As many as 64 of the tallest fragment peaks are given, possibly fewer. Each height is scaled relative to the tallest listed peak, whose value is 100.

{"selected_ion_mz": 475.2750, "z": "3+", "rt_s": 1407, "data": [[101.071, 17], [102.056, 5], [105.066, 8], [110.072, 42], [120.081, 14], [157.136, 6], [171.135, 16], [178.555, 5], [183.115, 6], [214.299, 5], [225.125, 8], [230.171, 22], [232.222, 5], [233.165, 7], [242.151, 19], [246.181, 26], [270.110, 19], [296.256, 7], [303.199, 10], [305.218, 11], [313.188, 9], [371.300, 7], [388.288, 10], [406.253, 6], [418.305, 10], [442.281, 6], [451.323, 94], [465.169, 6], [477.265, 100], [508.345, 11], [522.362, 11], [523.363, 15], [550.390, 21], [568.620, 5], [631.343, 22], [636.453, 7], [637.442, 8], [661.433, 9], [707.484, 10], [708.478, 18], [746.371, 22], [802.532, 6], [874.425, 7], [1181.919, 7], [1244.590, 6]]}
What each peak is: y(1) +K(tmtpro) at 451.323; y(2) +V at 550.390; b(2) +(tmtpro)-GD at 477.265; b(4) +PG at 631.343; b(5) +D at 746.371; b(6) +Q at 874.425; y(3)-NH3 at 661.433; DPG internal at 270.110; imm. Q at 101.071; intact tag at 305.218
Hits:
#1 (tmtpro)-GDPGDQVK(tmtpro): 99%
Chemical formula: C49[13C]14H104N12[15N]4O20 | Error: +4.8 ppm | Share of listed intensity explained: 46% | Backbone bonds with an ion: 5 of 7 | From protein: Constitutive coactivator of PPAR-gamma-like protein 1 (FAM120A, Q6A0A9) | Location: 493-500

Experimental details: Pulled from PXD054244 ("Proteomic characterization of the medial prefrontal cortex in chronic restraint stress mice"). The material is from Mus musculus. Sample details: material: medial prefrontal cortex. Digestion enzyme: trypsin. Instrument = Orbitrap Fusion Lumos.